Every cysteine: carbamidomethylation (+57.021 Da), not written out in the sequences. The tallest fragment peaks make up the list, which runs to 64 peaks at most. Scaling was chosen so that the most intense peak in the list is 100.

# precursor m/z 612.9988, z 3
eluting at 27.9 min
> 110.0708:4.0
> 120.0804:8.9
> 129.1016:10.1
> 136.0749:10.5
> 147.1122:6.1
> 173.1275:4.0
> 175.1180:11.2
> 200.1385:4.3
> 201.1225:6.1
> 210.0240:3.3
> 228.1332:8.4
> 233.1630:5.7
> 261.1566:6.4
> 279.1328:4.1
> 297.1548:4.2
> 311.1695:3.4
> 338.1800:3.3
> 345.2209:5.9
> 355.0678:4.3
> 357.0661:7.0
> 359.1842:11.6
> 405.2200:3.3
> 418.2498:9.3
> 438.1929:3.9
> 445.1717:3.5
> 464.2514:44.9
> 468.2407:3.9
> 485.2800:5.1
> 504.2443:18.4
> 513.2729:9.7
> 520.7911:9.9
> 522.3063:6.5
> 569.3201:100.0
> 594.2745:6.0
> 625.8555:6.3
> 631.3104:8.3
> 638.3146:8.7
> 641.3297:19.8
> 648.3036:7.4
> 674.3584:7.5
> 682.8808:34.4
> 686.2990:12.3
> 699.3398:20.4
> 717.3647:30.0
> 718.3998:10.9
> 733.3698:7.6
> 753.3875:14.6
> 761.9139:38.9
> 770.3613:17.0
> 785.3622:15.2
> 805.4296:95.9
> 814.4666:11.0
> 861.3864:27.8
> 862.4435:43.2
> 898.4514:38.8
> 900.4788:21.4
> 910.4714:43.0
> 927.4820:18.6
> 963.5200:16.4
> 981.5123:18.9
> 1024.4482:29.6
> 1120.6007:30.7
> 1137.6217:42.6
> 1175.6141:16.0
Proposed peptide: LNSSANIPLPLPSDSRR - 0.99
Molecular formula: C78H133N25O26; Calculated mass: 1835.9854 Da; Matched intensity: 59%; Cleavages seen: 12 of 16; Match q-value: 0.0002; Protein match: Oxysterol-binding protein (PPAR00522_LOCUS22186, A0A7S0VRR3); Position in protein: 334-350; Order taken from the database: P10-L11, P12-D14, S15-R16
Ions assigned:
- y1, 175.1180
- a2, 200.1385
- b2, 228.1332
- b3-H2O, 297.1548
- y6++, 359.1842
- y3, 418.2498
- y8++, 464.2514
- y9++, 520.7911
- y10++, 569.3201
- y11++, 625.8555
- y12-NH3++, 674.3584
- y12++, 682.8808
- y6-H2O, 699.3398
- y6, 717.3647
- y13++, 718.3998
- y14++, 761.9139
- y15++, 805.4296
- y16++, 862.4435
- y8-NH3, 910.4714
- y8, 927.4820
- y10-NH3, 1120.6007
- y10, 1137.6217

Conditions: The sample under study is from Polytomella sp. SAG 198.80. The sample: strain: SAG 198.80; material: cells; medium: HAP medium with acetate (1 gC/L); time: exponential growth phase. Enzyme used for proteolysis: trypsin. Measurements were performed with Q Exactive HF as the instrument.